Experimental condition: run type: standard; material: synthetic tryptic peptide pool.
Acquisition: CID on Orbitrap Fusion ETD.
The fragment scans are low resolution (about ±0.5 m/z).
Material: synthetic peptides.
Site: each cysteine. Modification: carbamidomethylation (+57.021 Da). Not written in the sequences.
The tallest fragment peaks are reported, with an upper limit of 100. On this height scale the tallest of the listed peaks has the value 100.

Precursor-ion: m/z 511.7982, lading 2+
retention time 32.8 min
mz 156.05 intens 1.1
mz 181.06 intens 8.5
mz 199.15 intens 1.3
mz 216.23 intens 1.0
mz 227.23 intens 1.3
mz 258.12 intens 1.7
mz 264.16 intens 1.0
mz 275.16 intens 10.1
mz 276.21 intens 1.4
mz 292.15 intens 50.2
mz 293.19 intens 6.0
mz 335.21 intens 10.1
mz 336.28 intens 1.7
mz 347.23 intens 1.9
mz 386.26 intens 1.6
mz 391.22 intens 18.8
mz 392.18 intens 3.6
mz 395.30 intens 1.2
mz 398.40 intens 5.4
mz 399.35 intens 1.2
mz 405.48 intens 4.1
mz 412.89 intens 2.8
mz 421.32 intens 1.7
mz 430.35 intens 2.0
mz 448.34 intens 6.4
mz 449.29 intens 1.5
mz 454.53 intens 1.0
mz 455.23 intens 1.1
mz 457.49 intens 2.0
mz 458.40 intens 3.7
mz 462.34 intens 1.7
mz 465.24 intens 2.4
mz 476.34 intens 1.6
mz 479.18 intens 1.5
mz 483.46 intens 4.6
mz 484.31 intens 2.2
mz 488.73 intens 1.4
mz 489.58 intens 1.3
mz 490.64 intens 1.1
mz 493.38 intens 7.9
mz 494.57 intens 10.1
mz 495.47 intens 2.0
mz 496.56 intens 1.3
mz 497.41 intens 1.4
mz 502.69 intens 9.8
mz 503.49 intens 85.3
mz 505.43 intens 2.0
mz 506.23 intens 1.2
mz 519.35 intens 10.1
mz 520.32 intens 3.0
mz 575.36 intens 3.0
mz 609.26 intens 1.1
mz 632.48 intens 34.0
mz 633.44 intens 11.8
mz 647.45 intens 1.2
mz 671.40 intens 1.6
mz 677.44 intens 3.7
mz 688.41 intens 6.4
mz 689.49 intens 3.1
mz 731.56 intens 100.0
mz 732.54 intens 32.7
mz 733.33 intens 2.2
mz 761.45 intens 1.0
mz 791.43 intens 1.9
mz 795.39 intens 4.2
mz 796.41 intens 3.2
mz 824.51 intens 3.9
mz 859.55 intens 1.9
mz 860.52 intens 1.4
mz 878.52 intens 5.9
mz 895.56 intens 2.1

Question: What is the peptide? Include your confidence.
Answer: YQVLAISTK (confidence 99%)

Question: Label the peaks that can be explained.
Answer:
| m/z | ion |
|---|---|
| 335.21 | y3 |
| 448.34 | y4 |
| 519.35 | y5 |
| 632.48 | y6 |
| 731.56 | y7 |
| 292.15 | b2 |
| 391.22 | b3 |
| 575.36 | b5 |
| 688.41 | b6 |
| 275.16 | b2-NH3 |
| 502.69 | precursor-H2O++ |
| 392.18 | b3 isotope |
| 449.29 | y4 isotope |
| 520.32 | y5 isotope |
| 633.44 | y6 isotope |
| 689.49 | b6 isotope |
| 732.54 | y7 isotope |

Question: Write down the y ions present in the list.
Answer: y3, y4, y5, y6 and y7.

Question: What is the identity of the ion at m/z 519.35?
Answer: Assignment for m/z 519.35: y5, i.e. the last 5 residues (AISTK), charge 1+.